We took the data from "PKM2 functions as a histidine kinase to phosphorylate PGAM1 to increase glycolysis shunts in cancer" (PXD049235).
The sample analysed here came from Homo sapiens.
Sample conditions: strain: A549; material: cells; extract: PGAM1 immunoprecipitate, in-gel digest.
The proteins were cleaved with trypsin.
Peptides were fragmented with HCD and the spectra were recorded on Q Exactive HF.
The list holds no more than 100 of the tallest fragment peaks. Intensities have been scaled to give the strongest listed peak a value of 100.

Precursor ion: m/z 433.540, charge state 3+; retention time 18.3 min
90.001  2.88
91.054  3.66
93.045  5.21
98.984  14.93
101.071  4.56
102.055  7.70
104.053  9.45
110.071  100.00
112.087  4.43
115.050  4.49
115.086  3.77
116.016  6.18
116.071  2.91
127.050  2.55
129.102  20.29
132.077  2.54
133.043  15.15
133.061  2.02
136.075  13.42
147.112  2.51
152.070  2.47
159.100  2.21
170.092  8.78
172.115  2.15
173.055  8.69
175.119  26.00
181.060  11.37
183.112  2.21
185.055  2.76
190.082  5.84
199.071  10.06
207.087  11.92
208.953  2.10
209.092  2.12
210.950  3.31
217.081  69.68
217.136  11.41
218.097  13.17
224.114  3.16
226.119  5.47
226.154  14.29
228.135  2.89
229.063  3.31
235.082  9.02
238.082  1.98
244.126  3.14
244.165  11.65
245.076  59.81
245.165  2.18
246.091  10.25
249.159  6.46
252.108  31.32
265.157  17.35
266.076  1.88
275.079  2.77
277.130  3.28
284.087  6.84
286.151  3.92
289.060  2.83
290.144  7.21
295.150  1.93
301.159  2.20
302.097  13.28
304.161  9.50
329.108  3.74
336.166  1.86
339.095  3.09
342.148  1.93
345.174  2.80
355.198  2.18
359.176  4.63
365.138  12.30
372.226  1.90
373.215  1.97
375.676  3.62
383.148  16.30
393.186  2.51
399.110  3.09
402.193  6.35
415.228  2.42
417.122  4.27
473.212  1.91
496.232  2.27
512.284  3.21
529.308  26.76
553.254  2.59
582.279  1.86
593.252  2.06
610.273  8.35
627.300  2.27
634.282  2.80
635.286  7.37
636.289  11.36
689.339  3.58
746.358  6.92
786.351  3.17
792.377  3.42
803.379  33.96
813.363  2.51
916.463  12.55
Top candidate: HNMLGGC[Carbamidomethyl]PKER
Confidence in the match: very high
PTMs: carbamidomethylation on C7
Formula: C52H87N19O16S2
Calculated monoisotopic mass: 1297.6020 Da
Share of listed intensity explained: 51%
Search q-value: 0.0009
Protein match: Glutathione S-transferase class-mu 26 kDa isozyme (P08515)
Location: 79-89
Organism: Schistosoma japonicum
Order not fixed by the main ion series: H1-N2, P8-K9
Peak labels:
Imm-H: 110.071
y(7): 803.379
b(2): 252.108
y(4): 529.308
y(1): 175.119
y(4)^2: 265.157
b(3): 383.148
Imm-C(cam): 133.043
int(PK): 226.154
int(NM-CO): 218.097
y(8): 916.463
b(3)-H2O: 365.138
int(NM): 246.091
y(2): 304.161
Imm-M: 104.053
b(2)-NH3: 235.082
b(6): 610.273
Imm-E: 102.055
y(6): 746.358
y(7)^2: 402.193
int(NML): 359.176
int(GG): 115.050
Imm-R-NH3: 112.087
y(2)-H2O: 286.151
y(5): 689.339
b(5)^2: 277.130
y(4)-NH3: 512.284
y(7)-NH3: 786.351
a(2): 224.114
int(LGG): 228.135
y(5)^2: 345.174
int(GGC[Carbamidomethyl]): 275.079
b(5): 553.254
y(7)-H2O^2: 393.186
y(3)-NH3: 415.228
b(4): 496.232
int(PKE): 355.198
b(6)-NH3: 593.252
a(6): 582.279
y(5)-H2O^2: 336.166